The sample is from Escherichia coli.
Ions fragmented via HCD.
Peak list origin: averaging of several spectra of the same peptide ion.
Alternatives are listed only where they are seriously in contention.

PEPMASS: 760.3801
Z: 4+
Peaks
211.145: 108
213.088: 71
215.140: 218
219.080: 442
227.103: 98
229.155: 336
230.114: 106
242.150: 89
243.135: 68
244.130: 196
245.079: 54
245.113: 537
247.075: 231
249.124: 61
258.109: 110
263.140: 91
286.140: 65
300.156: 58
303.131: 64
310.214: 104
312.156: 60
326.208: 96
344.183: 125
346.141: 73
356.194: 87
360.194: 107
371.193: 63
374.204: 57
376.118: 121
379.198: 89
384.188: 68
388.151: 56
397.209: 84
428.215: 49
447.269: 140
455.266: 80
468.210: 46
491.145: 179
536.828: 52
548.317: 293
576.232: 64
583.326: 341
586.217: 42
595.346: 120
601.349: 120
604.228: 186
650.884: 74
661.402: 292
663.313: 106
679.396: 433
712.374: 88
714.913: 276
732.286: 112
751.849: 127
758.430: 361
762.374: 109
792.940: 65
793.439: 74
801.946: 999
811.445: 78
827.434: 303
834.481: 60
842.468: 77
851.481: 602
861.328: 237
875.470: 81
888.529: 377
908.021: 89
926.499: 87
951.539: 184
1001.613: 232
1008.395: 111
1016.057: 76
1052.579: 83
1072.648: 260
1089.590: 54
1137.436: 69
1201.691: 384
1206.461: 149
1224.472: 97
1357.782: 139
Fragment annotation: 447.269 [y4]; 548.317 [y5]; 661.402 [y6]; 888.529 [y8]; 1001.613 [y9]; 1072.648 [y10]; 536.828 [y10++]; 1201.691 [y11]; 601.349 [y11++]; 650.884 [y12++]; 1357.782 [y13]; 679.396 [y13++]; 714.913 [y14++]; 758.430 [y15++]; 801.946 [y16++]; 851.481 [y17++]; 908.021 [y18++]; 951.539 [y19++]; 1016.057 [y20++]; 1089.590 [y21++]; 247.075 [b2]; 376.118 [b3]; 491.145 [b4]; 604.228 [b5]; 732.286 [b6]; 861.328 [b7]; 1008.395 [b8]; 1137.436 [b9]; 1224.472 [b10]; 792.940 [y16-H2O++]; 793.439 [y16-NH3++]; 842.468 [y17-H2O++]; 586.217 [b5-H2O]; 1206.461 [b10-H2O]; 219.080 [a2]; 576.232 [a5]; 215.140 [int IT]; 230.114 [int QE-CO]; 242.150 [int LQ]; 245.079 [int ED]; 258.109 [int QE]; 286.140 [int GVE]; 300.156 [int VEA]; 303.131 [int SSAG]; 371.193 [int LQE]
Peptide call: DMEDLQEFESLVSSAGVEALQVITGSRK (prob. 99%)
PTMs: none | Elemental formula: C129H212N34O48S | Calculated monoisotopic mass: 3037.4914 Da | Backbone bonds with an ion: 22 of 27 | Source protein: GTPase HflX (hflX, P25519) | Location: 23-50 | Order taken from the database: D1-M2, Q21-V22, G25-K28